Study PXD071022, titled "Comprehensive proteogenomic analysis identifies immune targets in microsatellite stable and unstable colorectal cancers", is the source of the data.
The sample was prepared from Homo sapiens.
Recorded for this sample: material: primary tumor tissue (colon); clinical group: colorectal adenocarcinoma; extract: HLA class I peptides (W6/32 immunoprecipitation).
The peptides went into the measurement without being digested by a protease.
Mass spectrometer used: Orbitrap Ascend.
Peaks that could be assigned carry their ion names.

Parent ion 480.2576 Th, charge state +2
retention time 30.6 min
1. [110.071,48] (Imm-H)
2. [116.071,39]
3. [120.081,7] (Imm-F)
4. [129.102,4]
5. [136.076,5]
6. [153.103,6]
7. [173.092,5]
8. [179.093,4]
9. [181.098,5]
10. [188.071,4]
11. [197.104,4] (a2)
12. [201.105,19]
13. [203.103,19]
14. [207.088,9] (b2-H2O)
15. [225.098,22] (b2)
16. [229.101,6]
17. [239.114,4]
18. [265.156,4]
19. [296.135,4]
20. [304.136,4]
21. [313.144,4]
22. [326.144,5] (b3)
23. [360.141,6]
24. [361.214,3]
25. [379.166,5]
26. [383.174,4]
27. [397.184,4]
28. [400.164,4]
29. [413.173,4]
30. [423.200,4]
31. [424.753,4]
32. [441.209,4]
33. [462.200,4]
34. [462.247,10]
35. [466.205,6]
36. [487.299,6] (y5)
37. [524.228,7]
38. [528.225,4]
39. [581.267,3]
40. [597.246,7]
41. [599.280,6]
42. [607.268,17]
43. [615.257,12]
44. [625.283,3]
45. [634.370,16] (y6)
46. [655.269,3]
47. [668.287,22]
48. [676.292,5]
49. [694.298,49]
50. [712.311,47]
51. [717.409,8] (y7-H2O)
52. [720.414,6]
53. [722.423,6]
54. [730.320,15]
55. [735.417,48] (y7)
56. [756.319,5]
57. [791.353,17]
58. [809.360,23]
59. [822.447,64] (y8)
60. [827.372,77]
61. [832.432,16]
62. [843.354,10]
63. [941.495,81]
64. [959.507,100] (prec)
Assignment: HSTFIGRAA
Confidence: secure, 99%
Could also be: -
Modifications: none | Monoisotopic mass: 958.4985 Da | From protein: Nucleolar protein 56 (NOP56, O00567) | Position in protein: 353-361 | Species: Homo sapiens | Residues the ladder does not order: I5-A9
Likely interfering peptide: MPMGTHTSP, 2+, precursor 479.71. Ions: 116.071 = y1 | 203.103 = y2 | 229.101 = b2 | 360.141 = b3 | 441.209 = y4 | 599.280 = y6 | 655.269 = b6 | 730.320 = y7 | 756.319 = b7 | 827.372 = y8 | 843.354 = b8